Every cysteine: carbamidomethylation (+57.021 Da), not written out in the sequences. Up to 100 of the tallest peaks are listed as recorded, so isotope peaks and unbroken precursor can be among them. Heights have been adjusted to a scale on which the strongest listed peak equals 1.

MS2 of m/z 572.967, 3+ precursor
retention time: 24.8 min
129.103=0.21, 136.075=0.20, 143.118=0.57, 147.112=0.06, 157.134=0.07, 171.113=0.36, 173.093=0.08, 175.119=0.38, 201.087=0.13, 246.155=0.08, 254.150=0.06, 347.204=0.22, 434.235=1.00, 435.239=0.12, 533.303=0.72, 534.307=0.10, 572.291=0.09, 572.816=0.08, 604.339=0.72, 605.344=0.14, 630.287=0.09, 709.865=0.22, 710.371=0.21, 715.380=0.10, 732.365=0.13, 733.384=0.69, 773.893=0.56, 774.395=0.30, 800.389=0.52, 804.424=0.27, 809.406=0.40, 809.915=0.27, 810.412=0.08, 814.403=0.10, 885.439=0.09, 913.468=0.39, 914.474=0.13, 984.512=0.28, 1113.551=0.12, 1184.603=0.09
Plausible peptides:
1) VAQTREDLAEAVSTAR (confidence 99%)
Calculated monoisotopic mass: 1715.8802 Da
Backbone bonds with an ion: 12 of 15
Protein: Biotin carboxylase (CCNA_01961, A0A0H3CAS3)
Species: Caulobacter vibrioides
Observed mass: 1715.879 Da
Residues whose order the peaks leave open: T4-D7
Labelled peaks:
y_4 434.235
y_6 604.339
y_5 533.303
y_7 733.384
a_2 143.118
y_14²⁺ 773.893
b_7 800.389
y_15²⁺ 809.406
b_8 913.468
y_1 175.119
b_2 171.113
y_14²⁺ isotope 774.395
b_9 984.512
y_8 804.424
y_15²⁺ isotope 809.915
y_13²⁺ 709.865
y_3 347.204
y_13²⁺ isotope 710.371
y_6 isotope 605.344
b_8 isotope 914.474
int. AE 201.087
y_4 isotope 435.239
b_10 1113.551
y_5 isotope 534.307
y_7-H2O 715.380
y_15²⁺ 2nd isotope 810.412
y_2 246.155
int. TA 173.093

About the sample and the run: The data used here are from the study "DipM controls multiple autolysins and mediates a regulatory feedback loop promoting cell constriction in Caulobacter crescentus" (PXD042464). This one is from Caulobacter vibrioides. Recorded for this sample: strain: NA1000 derivative; material: cells; extract: anti-FLAG co-immunoprecipitation after formaldehyde crosslinking. The protease here was trypsin. Instrument = Q Exactive Plus; fragmentation = HCD.